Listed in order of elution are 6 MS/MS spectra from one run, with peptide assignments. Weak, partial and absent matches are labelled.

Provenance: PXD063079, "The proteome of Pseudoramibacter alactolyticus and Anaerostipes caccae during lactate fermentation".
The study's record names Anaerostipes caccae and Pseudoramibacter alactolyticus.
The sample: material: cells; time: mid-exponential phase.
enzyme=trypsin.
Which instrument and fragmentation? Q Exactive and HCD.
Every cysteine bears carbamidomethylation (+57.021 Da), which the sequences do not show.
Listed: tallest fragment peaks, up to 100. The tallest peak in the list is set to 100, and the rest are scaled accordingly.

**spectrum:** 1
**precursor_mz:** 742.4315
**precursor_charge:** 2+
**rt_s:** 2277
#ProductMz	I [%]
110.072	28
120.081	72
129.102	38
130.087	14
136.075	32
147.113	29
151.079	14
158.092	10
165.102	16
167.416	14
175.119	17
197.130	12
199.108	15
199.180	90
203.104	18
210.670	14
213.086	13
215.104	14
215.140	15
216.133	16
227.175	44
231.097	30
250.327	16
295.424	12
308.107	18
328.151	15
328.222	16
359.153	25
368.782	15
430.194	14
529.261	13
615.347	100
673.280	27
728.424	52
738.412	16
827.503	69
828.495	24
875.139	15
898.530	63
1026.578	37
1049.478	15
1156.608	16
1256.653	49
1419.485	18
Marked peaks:
175.119	y1 +R
615.347	y5
728.424	y6 +I
827.503	y7 +V
898.530	y8 +A
1026.578	y9 +Q
227.175	b2 +II
328.222	b3 +T
158.092	y1-NH3
738.412	b7-NH3
199.180	a2
197.130	internal-IT-H2O
203.104	internal-TE-CO
213.086	internal-TE-H2O
215.140	internal-IT
231.097	internal-TE
359.153	internal-TEQ
430.194	internal-TEQA
Best candidate: IITEQAVIPLTER via the M+1 peak - almost certain, 99%

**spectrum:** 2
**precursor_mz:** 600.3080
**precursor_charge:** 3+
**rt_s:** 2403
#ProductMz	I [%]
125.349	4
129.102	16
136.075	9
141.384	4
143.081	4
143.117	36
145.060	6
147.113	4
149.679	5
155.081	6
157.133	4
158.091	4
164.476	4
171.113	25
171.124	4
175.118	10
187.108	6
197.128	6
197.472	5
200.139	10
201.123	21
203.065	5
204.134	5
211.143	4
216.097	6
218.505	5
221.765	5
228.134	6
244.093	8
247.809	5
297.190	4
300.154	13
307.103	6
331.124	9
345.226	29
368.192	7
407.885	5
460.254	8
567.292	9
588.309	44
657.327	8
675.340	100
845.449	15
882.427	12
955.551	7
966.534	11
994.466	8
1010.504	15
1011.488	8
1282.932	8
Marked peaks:
175.118	y1 +R
345.226	y3 +LG
460.254	y4 +D
588.309	y6 +GA
675.340	y7 +S
845.449	y9 +GI
155.081	b2 +GP
368.192	b4 +VN
567.292	b6 +QA
882.427	b9 +LSD
1010.504	b11 +AG
158.091	y1-NH3
657.327	y7-H2O
143.117	internal-GI-CO
145.060	internal-SG
171.113	internal-GI
197.128	internal-PV
201.123	internal-LS
203.065	internal-SD
216.097	internal-SGA
244.093	internal-DAG
300.154	internal-ADL
331.124	internal-SDAG
Best candidate: GPVNQALSDAGISGADLGR via the M+1 peak - almost certain, 99%

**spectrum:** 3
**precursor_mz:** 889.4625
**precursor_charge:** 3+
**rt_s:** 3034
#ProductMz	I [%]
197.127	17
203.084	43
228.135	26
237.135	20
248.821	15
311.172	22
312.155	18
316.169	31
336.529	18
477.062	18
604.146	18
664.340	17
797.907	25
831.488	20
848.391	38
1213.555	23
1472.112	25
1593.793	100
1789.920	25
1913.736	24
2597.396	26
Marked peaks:
848.391	y8
1213.555	y11 +HLD
1593.793	y15
203.084	b2 +AM
316.169	b3 +I
197.127	internal-VP
228.135	internal-LN
Best candidate: AMIESLNITVPVALHLDHGSYEGAK via the M+1 peak - about even, 60%

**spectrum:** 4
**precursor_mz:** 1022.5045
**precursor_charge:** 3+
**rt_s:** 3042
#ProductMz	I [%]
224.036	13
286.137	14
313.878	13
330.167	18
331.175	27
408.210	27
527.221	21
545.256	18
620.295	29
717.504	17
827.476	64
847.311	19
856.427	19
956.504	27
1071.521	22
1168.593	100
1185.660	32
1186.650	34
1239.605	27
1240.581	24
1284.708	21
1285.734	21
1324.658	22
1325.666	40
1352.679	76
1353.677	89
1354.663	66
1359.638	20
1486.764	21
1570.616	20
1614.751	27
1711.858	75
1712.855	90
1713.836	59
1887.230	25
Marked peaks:
827.476	y8
956.504	y9 +E
1168.593	y11 +PD
1353.677	y13 +AN
1711.858	y17
856.427	y17++
408.210	b4
1239.605	b11
620.295	b11++
1352.679	b12 +L
1712.855	y17 M+1
Best candidate: RGGHPFLGCWALPGGFANPDEPLAQTAAR via the M+2 peak - highly likely, 85%

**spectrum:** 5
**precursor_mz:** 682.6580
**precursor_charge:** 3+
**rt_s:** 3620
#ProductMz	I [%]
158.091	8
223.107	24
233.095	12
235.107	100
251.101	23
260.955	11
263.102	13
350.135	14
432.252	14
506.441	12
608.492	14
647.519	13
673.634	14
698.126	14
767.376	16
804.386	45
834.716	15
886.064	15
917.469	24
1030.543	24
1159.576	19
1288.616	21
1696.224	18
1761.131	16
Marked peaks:
432.252	y3 +EKR
804.386	y6 +QED
917.469	y7 +I
1030.543	y8 +L
1159.576	y9 +E
1288.616	y10 +E
263.102	b2 +DF
350.135	b3 +S
158.091	y1-NH3
235.107	a2
223.107	internal-SY-CO
251.101	internal-SY
Best candidate: DFSYIMEELIQEDEKR via the M+1 peak - almost certain, 99%

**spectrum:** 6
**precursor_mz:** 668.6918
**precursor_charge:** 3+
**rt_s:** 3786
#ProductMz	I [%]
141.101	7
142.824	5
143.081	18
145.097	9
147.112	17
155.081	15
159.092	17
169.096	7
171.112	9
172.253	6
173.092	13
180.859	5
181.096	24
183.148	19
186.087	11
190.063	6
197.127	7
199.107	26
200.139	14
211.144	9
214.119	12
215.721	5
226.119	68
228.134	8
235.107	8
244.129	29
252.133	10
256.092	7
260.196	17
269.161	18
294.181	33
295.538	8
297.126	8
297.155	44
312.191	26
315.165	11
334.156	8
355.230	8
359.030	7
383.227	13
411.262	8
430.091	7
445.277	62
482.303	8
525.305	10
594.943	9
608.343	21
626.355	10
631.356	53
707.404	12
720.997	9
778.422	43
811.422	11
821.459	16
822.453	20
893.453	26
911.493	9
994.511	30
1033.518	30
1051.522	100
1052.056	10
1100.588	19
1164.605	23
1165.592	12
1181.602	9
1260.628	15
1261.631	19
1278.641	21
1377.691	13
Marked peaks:
147.112	y1 +K
260.196	y2 +I
445.277	y4 +GQ
631.356	y5 +W
778.422	y6 +F
893.453	y7 +D
994.511	y8 +T
1051.522	y9 +G
1164.605	y10 +L
1278.641	y11 +N
143.081	b2 +AA
244.129	b3 +T
315.165	b4 +A
626.355	b7 +PTL
1033.518	y9-H2O
1260.628	y11-H2O
1261.631	y11-NH3
226.119	b3-H2O
297.155	b4-H2O
608.343	b7-H2O
707.404	b8-H2O
821.459	b9-H2O
141.101	internal-AP-CO
145.097	internal-AT-CO
155.081	internal-AT-H2O
169.096	internal-AP
171.112	internal-LG
173.092	internal-AT
181.096	internal-PT-H2O
186.087	internal-GQ
199.107	internal-PT
200.139	internal-NL-CO
214.119	internal-VN
228.134	internal-NL
294.181	internal-PTL-H2O
312.191	internal-PTL
334.156	internal-FW
383.227	internal-APTL
411.262	internal-PTLV
525.305	internal-PTLVN
159.092	imm(W)
Best candidate: AATAPTLVNLGTDFWGQIK via the M+1 peak - almost certain, 99%